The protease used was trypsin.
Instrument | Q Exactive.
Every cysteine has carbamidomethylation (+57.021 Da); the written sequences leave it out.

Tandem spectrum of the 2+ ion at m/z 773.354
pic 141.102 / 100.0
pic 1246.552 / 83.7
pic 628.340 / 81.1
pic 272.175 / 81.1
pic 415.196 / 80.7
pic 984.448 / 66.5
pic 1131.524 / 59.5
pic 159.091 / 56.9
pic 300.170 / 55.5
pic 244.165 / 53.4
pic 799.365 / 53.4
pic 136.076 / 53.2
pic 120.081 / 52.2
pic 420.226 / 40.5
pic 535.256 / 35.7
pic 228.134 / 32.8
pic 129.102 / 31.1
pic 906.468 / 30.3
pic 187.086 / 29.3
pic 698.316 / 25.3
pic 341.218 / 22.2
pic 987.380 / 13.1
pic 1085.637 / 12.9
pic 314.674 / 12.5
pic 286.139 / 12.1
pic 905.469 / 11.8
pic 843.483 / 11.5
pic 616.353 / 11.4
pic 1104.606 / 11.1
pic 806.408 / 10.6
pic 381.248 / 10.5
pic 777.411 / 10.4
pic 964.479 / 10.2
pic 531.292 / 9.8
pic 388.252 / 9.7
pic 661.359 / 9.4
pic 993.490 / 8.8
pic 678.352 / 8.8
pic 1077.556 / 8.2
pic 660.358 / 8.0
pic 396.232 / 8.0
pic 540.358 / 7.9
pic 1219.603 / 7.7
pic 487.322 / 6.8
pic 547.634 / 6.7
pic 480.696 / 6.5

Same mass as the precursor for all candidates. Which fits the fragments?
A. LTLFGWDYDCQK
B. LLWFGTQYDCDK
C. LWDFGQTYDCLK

Result: C, LWDFGQTYDCLK. Matched fragment ions of the b and y series: 0 for A, 0 for B and 9 for C.

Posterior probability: 99%
Peak identities: y3 420.226; y4 535.256; y5 698.316; y6 799.365; y8 984.448; y9 1131.524; y10 1246.552; b2 300.170; b3 415.196; y1-H2O 129.102; a2 272.175; Imm-F 120.081; Imm-Y 136.076; Imm-W 159.091